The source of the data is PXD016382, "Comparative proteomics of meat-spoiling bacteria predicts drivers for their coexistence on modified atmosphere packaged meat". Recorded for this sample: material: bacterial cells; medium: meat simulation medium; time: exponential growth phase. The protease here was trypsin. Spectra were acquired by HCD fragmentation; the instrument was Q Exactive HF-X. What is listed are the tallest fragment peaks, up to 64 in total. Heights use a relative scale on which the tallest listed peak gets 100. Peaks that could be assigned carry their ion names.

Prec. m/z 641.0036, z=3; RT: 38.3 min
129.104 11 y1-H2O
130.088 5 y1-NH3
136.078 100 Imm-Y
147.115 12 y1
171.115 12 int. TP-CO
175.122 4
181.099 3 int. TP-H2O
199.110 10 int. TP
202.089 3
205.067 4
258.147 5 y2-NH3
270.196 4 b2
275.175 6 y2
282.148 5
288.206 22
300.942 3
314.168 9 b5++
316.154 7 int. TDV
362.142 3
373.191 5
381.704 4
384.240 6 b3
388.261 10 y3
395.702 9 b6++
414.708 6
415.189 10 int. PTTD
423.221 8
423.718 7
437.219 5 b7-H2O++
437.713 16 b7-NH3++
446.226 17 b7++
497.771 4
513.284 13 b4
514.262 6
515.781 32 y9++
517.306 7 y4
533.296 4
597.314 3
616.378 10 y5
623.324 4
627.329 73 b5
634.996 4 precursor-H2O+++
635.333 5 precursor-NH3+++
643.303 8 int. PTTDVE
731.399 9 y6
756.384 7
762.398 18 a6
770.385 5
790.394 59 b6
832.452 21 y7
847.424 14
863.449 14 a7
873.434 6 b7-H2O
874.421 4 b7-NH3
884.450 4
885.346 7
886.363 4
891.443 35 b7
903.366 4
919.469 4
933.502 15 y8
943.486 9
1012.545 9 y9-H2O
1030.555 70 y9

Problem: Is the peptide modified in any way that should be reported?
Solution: No, none to report.

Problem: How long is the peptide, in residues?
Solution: 16 residues in total.

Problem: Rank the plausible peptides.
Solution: RINENYTPTTDVELQK
Reliability: 99%